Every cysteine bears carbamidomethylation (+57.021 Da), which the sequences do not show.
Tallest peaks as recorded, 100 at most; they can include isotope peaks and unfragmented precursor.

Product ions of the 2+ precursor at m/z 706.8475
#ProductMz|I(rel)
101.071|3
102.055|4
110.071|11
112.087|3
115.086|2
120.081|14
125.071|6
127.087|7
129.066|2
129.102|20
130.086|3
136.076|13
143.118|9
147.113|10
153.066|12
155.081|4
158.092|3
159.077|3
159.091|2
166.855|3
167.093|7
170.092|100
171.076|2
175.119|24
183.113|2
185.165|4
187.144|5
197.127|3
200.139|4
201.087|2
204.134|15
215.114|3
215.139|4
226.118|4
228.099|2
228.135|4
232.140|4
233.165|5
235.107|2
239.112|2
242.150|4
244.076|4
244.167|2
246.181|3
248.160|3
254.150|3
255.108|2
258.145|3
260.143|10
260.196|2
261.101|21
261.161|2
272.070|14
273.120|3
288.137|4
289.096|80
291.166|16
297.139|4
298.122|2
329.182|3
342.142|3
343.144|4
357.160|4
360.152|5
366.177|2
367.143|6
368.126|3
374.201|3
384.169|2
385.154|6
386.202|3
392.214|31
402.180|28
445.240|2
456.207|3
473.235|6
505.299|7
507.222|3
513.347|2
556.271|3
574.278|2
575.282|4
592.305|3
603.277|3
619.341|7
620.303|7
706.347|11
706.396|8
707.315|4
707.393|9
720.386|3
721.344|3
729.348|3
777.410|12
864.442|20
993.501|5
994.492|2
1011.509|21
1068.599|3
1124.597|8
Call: (carb)-NMLFSGTNITSGK 0.99
Mods: carbamylation on the N-terminus
Chemical formula: C59H97N17O21S
Mass error: +2.7 ppm
Share of listed intensity explained: 51%
From protein: Sarcoplasmic/endoplasmic reticulum calcium ATPase 3 (ATP2A3, Q93084)
Organism: Homo sapiens
Peak assignments: immonium F = 120.081, y1-18 = 129.102, y1-17 = 130.086, y1 = 147.113, internal GT = 159.077, internal IT-28 = 187.144, internal IT-18 = 197.127, internal NI-28 = 200.139, y2 = 204.134, internal IT = 215.139, internal NI = 228.135, internal LF-28 = 233.165, internal FS = 235.107, internal GTN-18 = 255.108, a2 = 261.101, internal LF = 261.161, b2-17 = 272.070, internal GTN = 273.120, b2 = 289.096, y3 = 291.166, internal TNI = 329.182, internal SGTN = 360.152, y4-18 = 374.201, b3-18 = 384.169, b3-17 = 385.154, internal GTNI = 386.202, y4 = 392.214, b3 = 402.180, y5 = 505.299, y6 = 619.341, y7 = 720.386, y8 = 777.410, y9 = 864.442, y10-18 = 993.501, y10-17 = 994.492, y10 = 1011.509, y11 = 1124.597

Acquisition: Origin (species): Homo sapiens. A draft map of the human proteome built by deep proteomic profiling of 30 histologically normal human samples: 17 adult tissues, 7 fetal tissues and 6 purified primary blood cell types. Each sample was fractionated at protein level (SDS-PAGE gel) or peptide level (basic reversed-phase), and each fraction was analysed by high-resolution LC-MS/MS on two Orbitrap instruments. Experimental condition: clinical group: histologically normal; time: adult; material: CD4+ T cells; extract: SDS-PAGE gel protein fractionation; method: gel fractionation, LTQ Orbitrap Velos; fraction: 34. Cleavage enzyme: trypsin. The fragments were produced by HCD.